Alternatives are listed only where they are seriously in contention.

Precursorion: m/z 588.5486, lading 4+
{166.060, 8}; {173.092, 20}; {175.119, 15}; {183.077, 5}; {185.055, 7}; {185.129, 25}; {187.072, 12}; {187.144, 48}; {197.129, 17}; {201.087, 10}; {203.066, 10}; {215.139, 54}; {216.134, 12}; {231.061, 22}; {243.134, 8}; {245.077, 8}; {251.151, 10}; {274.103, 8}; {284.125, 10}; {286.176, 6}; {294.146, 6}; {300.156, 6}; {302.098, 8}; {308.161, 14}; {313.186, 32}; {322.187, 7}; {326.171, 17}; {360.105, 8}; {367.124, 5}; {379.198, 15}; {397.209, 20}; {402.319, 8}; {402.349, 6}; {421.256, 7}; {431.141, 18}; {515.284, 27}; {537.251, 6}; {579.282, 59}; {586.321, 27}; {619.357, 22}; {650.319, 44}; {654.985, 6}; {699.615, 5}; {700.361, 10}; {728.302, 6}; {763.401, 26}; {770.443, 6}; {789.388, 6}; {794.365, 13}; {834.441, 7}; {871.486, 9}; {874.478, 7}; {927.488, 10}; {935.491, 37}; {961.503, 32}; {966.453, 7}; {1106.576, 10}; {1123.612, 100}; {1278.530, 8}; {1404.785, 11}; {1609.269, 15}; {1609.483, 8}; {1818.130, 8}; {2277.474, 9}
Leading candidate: LADDEADSVPSKPVSHTDINLK
Estimated confidence: 60%
Measured neutral mass: 2350.165 Da
Identified fragments:
b2 185.129
b3 300.156
y8 927.488
y10-NH3 1106.576
y10 1123.612
Probably co-isolated: EITALAPSTM[Oxidation]K/2 at m/z 589.31, with b2 243.134, y2 294.146, y5 579.282, y6 650.319, y7 763.401, y8 834.441, y9 935.491

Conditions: Sample species: Schistosoma mansoni. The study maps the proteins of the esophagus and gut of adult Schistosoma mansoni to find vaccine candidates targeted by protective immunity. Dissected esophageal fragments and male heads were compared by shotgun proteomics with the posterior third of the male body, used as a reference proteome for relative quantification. Sample conditions: material: esophageal fragment; time: adult, 45 days after mouse infection. Proteolytic enzyme: trypsin.